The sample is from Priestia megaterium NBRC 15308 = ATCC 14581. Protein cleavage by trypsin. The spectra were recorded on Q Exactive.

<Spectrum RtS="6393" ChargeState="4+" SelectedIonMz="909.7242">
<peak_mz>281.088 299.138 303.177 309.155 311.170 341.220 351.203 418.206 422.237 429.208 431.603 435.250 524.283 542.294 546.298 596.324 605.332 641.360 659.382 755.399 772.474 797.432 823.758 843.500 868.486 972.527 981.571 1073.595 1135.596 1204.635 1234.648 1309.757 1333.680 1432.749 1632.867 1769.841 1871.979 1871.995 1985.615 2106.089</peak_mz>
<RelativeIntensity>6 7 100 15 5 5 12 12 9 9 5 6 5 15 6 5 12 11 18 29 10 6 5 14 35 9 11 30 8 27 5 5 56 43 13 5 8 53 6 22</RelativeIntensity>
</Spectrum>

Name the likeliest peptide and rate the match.
KGGGEIVNLLGNGSAYYAPAASLVEMTEAILKDQR, very high

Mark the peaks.
303.18 is y2, 311.17 is internal APAA, 341.22 is internal NLL, 418.21 is y3, 429.21 is b5, 524.28 is b6-H2O, 542.29 is b6, 546.30 is y4, 596.32 is b13-H2O++, 605.33 is b13++, 641.36 is b7, 659.38 is y5, 755.40 is b8, 772.47 is y6, 843.50 is y7, 868.49 is b9, 981.57 is b10, 1073.60 is y9, 1204.64 is y10, 1333.68 is y11, 1432.75 is y12, 1632.87 is y14, 1872.00 is y17, 2106.09 is y19

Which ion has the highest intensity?
m/z 303.177 is due to y2, that is, the last 2 residues (QR), charge 1+.

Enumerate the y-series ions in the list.
y2, y3, y4, y5, y6, y7, y9, y10, y11, y12, y14, y17 and y19.

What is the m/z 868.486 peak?
The peak at m/z 868.486 belongs to b9, i.e. the first 9 residues (KGGGEIVNL), charge 1+.